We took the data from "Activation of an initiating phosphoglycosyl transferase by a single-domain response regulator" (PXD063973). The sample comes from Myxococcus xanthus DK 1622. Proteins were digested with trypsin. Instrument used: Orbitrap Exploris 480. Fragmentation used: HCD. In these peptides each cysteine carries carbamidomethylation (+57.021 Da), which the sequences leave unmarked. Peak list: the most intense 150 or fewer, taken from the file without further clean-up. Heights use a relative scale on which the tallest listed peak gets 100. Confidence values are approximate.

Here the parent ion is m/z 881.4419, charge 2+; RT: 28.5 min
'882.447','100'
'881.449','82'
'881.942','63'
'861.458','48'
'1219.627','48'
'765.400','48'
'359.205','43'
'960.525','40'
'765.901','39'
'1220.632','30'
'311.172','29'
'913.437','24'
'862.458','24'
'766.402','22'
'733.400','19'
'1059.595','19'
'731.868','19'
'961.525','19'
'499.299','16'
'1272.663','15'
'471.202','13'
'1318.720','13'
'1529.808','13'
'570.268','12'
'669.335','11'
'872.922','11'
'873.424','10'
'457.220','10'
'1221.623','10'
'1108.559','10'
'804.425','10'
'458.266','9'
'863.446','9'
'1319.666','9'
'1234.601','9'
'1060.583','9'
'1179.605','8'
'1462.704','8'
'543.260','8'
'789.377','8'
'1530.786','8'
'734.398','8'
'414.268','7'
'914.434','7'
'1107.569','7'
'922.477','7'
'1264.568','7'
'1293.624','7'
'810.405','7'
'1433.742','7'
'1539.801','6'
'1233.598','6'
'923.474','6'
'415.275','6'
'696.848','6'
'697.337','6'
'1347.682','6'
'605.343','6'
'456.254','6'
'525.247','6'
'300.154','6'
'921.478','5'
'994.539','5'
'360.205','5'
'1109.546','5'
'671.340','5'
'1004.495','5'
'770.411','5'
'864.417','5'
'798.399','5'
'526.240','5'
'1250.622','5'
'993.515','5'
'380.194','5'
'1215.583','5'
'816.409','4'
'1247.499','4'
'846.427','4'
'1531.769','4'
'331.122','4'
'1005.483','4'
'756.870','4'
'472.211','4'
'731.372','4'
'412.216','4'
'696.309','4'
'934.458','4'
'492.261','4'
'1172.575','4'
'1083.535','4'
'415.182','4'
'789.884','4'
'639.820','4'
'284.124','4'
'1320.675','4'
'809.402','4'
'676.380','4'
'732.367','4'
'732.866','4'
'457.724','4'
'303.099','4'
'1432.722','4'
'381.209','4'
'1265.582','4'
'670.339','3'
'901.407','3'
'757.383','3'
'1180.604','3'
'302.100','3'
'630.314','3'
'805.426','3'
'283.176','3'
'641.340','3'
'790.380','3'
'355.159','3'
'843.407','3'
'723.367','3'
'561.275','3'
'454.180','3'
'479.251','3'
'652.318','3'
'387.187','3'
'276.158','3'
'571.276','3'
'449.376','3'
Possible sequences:
  MTPNVCVVGAGAFVPSR: 0.99
Chemical formula: C76H124N22O22S2
Mass error: -0.5 ppm
Cleavages seen: 13 of 16
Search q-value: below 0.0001
Protein match: Beta-ketoacyl-acyl carrier protein synthase (MXAN_7353, Q1CVW2)
Residues: 1-17
Taxon: Myxococcus xanthus
Fragment assignments:
m/z 311.172: internal-PNV
m/z 359.205: y3
m/z 360.205: y3 M+1
m/z 458.266: y4
m/z 471.202: internal-PNVC
m/z 525.247: b5-H2O
m/z 526.240: b5-NH3
m/z 543.260: b5
m/z 570.268: internal-PNVCV
m/z 571.276: internal-PNVCV M+1
m/z 605.343: y5
m/z 669.335: internal-PNVCVV
m/z 670.339: internal-PNVCVV M+1
m/z 676.380: y6
m/z 733.400: y7
m/z 734.398: y7 M+1
m/z 756.870: y15-NH3 2+
m/z 765.400: y15 2+
m/z 765.901: y15 2+ M+1
m/z 766.402: y15 2+ M+2
m/z 804.425: y8
m/z 805.426: y8 M+1
m/z 861.458: y9
m/z 862.458: y9 M+1
m/z 872.922: p-NH3 2+
m/z 873.424: p-NH3 2+ M+1
m/z 881.449: p 2+
m/z 881.942: p 2+ M+1
m/z 882.447: p 2+ M+2
m/z 960.525: y10
m/z 961.525: y10 M+1
m/z 1059.595: y11
m/z 1219.627: y12
m/z 1220.632: y12 M+1
m/z 1318.720: y13
m/z 1432.722: y14
m/z 1529.808: y15